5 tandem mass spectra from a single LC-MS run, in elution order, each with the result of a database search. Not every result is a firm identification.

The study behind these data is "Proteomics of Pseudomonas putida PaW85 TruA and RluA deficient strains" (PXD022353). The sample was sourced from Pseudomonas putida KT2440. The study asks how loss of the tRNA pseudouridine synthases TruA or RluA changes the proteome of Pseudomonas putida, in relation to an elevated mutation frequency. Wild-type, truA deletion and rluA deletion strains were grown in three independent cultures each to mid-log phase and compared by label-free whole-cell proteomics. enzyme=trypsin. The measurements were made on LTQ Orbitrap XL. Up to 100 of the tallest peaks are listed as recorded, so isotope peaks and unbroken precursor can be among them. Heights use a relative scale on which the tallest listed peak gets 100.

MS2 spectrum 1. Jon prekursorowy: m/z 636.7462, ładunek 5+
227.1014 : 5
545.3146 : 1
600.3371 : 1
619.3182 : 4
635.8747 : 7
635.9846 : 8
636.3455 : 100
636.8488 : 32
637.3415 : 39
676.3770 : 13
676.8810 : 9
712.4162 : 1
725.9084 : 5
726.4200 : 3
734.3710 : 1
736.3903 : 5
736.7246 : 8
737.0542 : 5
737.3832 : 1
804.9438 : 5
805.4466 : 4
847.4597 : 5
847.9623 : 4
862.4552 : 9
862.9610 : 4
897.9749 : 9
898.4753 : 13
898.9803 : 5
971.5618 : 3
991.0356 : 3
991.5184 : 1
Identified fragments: 227.1014 internal-PE, 600.3371 y6, 636.3455 prec^5, 676.3770 y12^2, 676.8810 y12^2 isotope, 725.9084 y13^2, 736.3903 y21^3, 736.7246 y21^3 isotope, 737.0542 y21^3 2nd isotope, 737.3832 y21^3 3rd isotope, 804.9438 y15^2, 805.4466 y15^2 isotope, 862.4552 y16^2, 862.9610 y16^2 isotope, 897.9749 y17^2, 898.4753 y17^2 isotope, 898.9803 y17^2 2nd isotope, 971.5618 b9, 991.0356 y19^2, 991.5184 b20-NH3^2
Candidates, best first:
  AIEIKAPTFPESVADGTVATWHKKPGEAVK at M+2 - 90%

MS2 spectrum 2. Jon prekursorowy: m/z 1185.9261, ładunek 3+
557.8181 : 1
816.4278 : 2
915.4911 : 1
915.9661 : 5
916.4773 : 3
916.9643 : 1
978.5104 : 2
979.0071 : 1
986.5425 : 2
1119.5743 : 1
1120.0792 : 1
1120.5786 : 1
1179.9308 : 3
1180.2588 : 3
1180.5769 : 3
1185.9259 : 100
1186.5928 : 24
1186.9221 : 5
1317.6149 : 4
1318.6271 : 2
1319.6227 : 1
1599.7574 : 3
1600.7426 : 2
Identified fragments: 557.8181 y10^2, 816.4278 y7, 915.4911 y8, 978.5104 y18^2, 979.0071 y18^2 isotope, 986.5425 y9, 1119.5743 y21^2, 1120.0792 y21^2 isotope, 1120.5786 y21^2 2nd isotope, 1179.9308 prec-NH3^3, 1180.2588 prec-NH3^3 isotope, 1317.6149 b11, 1318.6271 b11 isotope, 1319.6227 b11 2nd isotope, 1599.7574 b14
Candidates, best first:
  FADLDLDRNAWPANPQVETATDKAVGQVQTQR at M+1 - 60%

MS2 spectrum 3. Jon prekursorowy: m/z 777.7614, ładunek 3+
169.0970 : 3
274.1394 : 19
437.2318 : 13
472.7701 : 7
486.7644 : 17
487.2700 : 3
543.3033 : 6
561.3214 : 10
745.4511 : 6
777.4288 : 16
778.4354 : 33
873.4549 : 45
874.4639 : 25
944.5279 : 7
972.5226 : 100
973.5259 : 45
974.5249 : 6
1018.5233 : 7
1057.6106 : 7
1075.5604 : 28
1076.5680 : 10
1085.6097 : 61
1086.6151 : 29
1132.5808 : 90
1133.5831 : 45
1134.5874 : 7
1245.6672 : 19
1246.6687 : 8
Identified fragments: 437.2318 b9^2, 486.7644 b10^2, 487.2700 b10^2 isotope, 543.3033 b11^2, 561.3214 y5, 745.4511 y7, 777.4288 prec^3, 873.4549 b9, 874.4639 b9 isotope, 944.5279 a10, 972.5226 b10, 973.5259 b10 isotope, 974.5249 b10 2nd isotope, 1057.6106 a11, 1075.5604 y11, 1076.5680 y11 isotope, 1085.6097 b11, 1086.6151 b11 isotope, 1132.5808 y12, 1133.5831 y12 isotope, 1134.5874 y12 2nd isotope, 1245.6672 y13, 1246.6687 y13 isotope
Candidates, best first:
  RPVVYSGGGVILGGGSEALTEIAK at M+1 - 90%

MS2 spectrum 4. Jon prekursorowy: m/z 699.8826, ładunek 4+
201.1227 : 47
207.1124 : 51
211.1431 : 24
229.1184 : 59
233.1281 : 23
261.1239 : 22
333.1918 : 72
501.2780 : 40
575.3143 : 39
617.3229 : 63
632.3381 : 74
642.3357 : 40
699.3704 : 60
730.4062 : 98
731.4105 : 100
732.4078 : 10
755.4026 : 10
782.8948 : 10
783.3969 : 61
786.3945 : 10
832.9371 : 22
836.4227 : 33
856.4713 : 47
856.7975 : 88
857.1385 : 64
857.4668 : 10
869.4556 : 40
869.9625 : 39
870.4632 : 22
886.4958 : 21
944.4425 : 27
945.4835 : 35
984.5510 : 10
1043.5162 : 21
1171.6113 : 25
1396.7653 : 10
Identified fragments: 201.1227 a2, 229.1184 b2, 333.1918 y2, 632.3381 y5, 731.4105 y6, 732.4078 y6 isotope, 856.4713 y22^3, 869.4556 b15^2, 869.9625 b15^2 isotope, 870.4632 b15^2 2nd isotope, 1396.7653 y12
Candidates, best first:
  LDPYRPLDSDVKPIQIDVVALDWK at M+1 - 90%

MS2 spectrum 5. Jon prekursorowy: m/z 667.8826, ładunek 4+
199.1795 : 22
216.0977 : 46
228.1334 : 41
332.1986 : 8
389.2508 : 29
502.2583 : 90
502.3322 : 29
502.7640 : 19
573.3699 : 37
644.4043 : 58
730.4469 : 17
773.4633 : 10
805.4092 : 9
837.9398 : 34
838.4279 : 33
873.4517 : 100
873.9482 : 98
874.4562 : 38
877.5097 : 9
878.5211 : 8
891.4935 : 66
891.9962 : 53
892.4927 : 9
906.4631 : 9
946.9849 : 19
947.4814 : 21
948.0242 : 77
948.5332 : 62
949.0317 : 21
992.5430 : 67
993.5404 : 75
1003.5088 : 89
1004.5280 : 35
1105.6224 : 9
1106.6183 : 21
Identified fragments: 216.0977 b3, 773.4633 b8, 891.4935 y16^2, 891.9962 y16^2 isotope, 892.4927 y16^2 2nd isotope, 948.0242 y17^2, 948.5332 y17^2 isotope, 949.0317 y17^2 2nd isotope
Candidates, best first:
  SGALFALILGDDELAKQEIGLKPLR at M+1 - 60%